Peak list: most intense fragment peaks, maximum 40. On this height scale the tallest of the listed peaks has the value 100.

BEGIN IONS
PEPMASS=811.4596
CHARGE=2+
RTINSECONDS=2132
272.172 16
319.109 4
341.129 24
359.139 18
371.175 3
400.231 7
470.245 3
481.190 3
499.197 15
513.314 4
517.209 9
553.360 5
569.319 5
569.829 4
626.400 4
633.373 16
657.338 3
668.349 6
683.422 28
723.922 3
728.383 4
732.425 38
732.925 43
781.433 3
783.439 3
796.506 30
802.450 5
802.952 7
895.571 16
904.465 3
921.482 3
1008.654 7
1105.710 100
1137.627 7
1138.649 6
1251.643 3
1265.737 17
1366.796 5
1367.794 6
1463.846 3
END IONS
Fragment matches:
ion	m/z
y10	1105.710
y13(2+) isotope	732.925
y13(2+)	732.425
y7	796.506
y6	683.422
int PTC(cam)-H2O	341.129
int PTC(cam)	359.139
y11	1265.737
y8	895.571
y11(2+)	633.373
y2	272.172
b5-H2O	499.197
b5	517.209
y9	1008.654
y3	400.231
precursor-NH3(2+)	802.952
y12 isotope	1367.794
int PTC(cam)PIV	668.349
y12	1366.796
precursor-H2O(2+)	802.450
y10(2+)	553.360
y5	626.400
y4	513.314
y13	1463.846
b9-H2O	921.482
int C(cam)PIV	470.245
int C(cam)PI	371.175
Matches: {"GTPTC(cam)PIVLGLLQPR": "almost certain, 99%"}
Mods: carbamidomethylation on C5
Elemental formula: C72H124N20O20S
Precursor mass error: +1.5 ppm
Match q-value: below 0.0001
From protein: DUF6484 domain-containing protein (MXAN_1304, Q1DCR2)
Species: Myxococcus xanthus
Stretches of unproven order: G1-T2, P14-R15

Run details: Taxonomy: Myxococcus xanthus DK 1622. Sample conditions: strain: DK1622 background; material: cells. Protease for the digest: trypsin. Data were collected with HCD fragmentation on Orbitrap Exploris 480.